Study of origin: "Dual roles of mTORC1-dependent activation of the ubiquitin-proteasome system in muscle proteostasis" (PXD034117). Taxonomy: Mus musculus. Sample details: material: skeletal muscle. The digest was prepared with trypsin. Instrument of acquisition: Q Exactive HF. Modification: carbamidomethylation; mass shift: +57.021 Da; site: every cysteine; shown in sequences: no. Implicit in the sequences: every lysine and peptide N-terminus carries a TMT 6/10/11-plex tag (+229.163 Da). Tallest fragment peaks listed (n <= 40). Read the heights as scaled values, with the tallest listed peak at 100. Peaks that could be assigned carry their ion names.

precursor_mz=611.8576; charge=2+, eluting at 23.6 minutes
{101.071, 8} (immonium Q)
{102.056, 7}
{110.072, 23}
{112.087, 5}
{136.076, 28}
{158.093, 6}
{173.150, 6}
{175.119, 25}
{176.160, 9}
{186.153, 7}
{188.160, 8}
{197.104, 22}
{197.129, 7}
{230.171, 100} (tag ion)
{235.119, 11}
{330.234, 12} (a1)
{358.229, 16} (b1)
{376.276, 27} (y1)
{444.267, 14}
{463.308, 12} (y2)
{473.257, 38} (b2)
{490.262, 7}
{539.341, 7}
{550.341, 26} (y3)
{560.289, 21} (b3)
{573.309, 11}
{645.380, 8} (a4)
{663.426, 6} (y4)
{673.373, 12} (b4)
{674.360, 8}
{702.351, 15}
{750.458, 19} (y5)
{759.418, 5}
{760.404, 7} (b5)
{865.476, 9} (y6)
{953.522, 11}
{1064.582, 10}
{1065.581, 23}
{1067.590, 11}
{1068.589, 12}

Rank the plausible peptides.
QDSISSK (98%)

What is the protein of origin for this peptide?
Afamin (Afm, O89020), residues 292 to 298; number of other genes with the same peptide: 2.

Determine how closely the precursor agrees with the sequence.
Compared with the calculated m/z (611.8558), the error amounts to +2.9 ppm.

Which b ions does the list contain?
b1, b2, b3, b4 and b5.